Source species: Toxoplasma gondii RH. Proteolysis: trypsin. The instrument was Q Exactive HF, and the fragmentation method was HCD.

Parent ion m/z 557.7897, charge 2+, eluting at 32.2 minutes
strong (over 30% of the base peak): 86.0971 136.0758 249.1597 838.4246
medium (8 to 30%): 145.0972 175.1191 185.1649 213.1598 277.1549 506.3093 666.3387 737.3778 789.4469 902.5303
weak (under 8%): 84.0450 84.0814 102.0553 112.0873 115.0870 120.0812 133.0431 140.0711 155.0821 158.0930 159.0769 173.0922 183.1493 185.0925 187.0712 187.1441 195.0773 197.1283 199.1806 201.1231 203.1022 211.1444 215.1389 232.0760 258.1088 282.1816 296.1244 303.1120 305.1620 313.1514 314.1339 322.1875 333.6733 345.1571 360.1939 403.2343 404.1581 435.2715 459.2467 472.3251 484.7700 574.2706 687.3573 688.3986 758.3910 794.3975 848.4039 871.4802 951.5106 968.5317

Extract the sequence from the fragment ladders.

The precursor ion at m/z 557.7897 carries charge 2+, so its neutral mass is 1113.565 Da.

y series, C-terminal end first, starting from the mass of water plus a proton (19.018):
y1 175.1191: +156.1013 = R
y2 322.1875: +147.0684 = F
y3 435.2715: +113.0840 = L/I
y4 506.3093: +71.0378 = A
y5 666.3387: +160.0294 = C(+57.02)
y6 737.3778: +71.0391 = A
y7 838.4246: +101.0468 = T
y8 951.5106: +113.0860 = L/I
Intact peptide (MH+) less the final y ion: 163.06 = Y

The match is the peptide YLTAC[+57.0215]ALFR. Its calculated mass is 1113.564 Da. Note that the steps do not separate L from I.

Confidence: very strong, 99%
Annotated peaks: 86.0971 Imm-L/I, 112.0873 Imm-R-NH3, 120.0812 Imm-F, 133.0431 Imm-C(cam), 136.0758 Imm-Y, 145.0972 internal-TA-CO, 155.0821 internal-TA-H2O, 158.0930 y1-NH3, 173.0922 internal-TA, 175.1191 y1, 187.1441 internal-LT-CO, 197.1283 internal-LT-H2O, 215.1389 internal-LT, 232.0760 internal-AC[+57.0215], 249.1597 a2, 277.1549 b2, 303.1120 internal-AC[+57.0215]A, 305.1620 y2-NH3, 322.1875 y2, 333.6733 y5++, 345.1571 internal-C[+57.0215]AL, 360.1939 b3-H2O, 404.1581 internal-TAC[+57.0215]A, 435.2715 y3, 506.3093 y4, 666.3387 y5, 737.3778 y6, 838.4246 y7, 951.5106 y8